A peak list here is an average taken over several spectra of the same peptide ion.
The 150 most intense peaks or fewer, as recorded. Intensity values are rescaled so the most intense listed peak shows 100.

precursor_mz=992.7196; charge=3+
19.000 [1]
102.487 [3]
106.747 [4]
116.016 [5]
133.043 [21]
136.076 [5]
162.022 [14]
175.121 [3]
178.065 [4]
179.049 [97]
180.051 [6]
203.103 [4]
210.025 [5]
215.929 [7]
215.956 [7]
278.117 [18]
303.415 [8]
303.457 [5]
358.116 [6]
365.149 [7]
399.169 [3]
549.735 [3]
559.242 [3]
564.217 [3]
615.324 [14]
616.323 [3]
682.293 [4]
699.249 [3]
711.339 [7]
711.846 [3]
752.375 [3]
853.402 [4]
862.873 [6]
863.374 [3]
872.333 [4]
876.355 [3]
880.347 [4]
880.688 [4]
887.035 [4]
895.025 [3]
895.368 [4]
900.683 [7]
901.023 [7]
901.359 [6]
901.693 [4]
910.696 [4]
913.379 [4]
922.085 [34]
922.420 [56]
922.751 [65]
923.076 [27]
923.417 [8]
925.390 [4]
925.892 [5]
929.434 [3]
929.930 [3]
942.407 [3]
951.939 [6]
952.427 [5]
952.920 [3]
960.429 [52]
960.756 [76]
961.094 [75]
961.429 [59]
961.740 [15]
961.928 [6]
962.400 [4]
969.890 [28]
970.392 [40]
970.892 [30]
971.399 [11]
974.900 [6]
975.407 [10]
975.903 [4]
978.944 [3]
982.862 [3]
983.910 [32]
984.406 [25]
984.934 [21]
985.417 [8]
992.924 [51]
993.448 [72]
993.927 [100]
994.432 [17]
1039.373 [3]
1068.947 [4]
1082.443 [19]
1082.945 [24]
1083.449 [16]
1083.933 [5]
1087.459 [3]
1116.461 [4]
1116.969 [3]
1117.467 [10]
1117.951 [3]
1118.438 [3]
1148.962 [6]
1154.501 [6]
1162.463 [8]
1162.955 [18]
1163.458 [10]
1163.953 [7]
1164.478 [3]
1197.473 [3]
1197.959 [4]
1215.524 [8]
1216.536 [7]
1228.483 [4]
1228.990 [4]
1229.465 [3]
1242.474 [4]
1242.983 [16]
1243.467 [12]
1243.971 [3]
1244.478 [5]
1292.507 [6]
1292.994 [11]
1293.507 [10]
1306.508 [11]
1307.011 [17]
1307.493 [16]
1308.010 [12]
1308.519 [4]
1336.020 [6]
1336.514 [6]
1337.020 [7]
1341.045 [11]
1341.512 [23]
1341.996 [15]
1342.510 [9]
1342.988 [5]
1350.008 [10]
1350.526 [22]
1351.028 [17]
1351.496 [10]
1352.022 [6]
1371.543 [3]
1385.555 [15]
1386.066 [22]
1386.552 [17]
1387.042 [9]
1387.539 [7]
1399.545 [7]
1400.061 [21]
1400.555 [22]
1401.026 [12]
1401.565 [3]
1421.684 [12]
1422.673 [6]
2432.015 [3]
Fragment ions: y1 = 179.049, y2 = 278.117, y3 = 365.149, y20^2 = 1307.493, b2 = 203.103, b5 = 682.293, b9 = 1116.461, b10 = 1215.524, b15^2 = 969.890, b17^2 = 1082.443, b18^2 = 1162.463, b19^2 = 1242.474, b20^2 = 1306.508, b21^2 = 1350.008, b22^2 = 1399.545, b9-18^2 = 549.735, b21-17^2 = 1341.512, imm. C(cam) = 133.043, imm. Y = 136.076, y1 iso1 = 180.051, b15^2 iso1 = 970.392, b15^2 iso2 = 970.892, b15^2 iso3 = 971.399, b17^2 iso1 = 1082.945, b17^2 iso2 = 1083.449, b17^2 iso3 = 1083.933, b18^2 iso1 = 1162.955, b18^2 iso2 = 1163.458, b18^2 iso3 = 1163.953, b10 iso1 = 1216.536, b20^2 iso1 = 1307.011, y20^2 iso1 = 1308.010, y20^2 iso2 = 1308.519, b21-17^2 iso1 = 1341.996, b21-17^2 iso2 = 1342.510, b21^2 iso1 = 1350.526, b21^2 iso2 = 1351.028, b22^2 iso1 = 1400.061, b22^2 iso2 = 1400.555
Hits:
- TTC[Carbamidomethyl]YRPSYSVSC[Carbamidomethyl]C[Carbamidomethyl]C[Carbamidomethyl]RPQC[Carbamidomethyl]C[Carbamidomethyl]QSVC[Carbamidomethyl]	0.98
Modified residues: carbamidomethylation on C3, carbamidomethylation on C12, carbamidomethylation on C13, carbamidomethylation on C14, carbamidomethylation on C18, carbamidomethylation on C19 and carbamidomethylation on C23
Order not shown by the fragments: Y4-R5, P6-S9, S11-R15, P16-Q17

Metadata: The sample was sourced from Escherichia coli. Fragmentation = HCD.